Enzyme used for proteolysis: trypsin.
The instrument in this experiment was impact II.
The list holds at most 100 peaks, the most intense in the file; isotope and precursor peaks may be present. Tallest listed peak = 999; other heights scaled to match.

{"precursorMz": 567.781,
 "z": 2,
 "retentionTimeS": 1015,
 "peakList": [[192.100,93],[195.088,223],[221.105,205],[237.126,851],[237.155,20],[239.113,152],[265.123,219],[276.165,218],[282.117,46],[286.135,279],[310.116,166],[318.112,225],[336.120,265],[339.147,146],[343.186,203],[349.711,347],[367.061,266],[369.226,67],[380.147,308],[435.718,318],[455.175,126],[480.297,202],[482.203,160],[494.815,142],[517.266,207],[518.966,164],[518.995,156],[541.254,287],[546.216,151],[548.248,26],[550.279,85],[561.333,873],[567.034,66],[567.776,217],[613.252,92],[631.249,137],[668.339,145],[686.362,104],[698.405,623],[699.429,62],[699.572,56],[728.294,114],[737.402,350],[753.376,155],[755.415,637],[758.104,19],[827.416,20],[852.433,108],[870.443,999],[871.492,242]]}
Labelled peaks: 276.165 -> y2 +TR, 561.333 -> y5 +TAL, 698.405 -> y6 +H, 755.415 -> y7 +G, 870.443 -> y8 +D, 435.718 -> y8++, 517.266 -> y9++ +Y, 265.123 -> b2 +TY, 380.147 -> b3 +D, 737.402 -> y7-H2O, 852.433 -> y8-H2O, 728.294 -> b7-H2O, 237.126 -> a2, 195.088 -> GH internal, 221.105 -> HT-H2O internal, 239.113 -> HT internal, 310.116 -> DGH internal, 336.120 -> YDG internal
Candidate: TYDGHTALTR
Estimated probability: 99%
Modifications: none; Molecular formula: C48H75N15O17; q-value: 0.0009; Measured neutral mass: 1133.547 Da; Specificity: one end was not made by the enzyme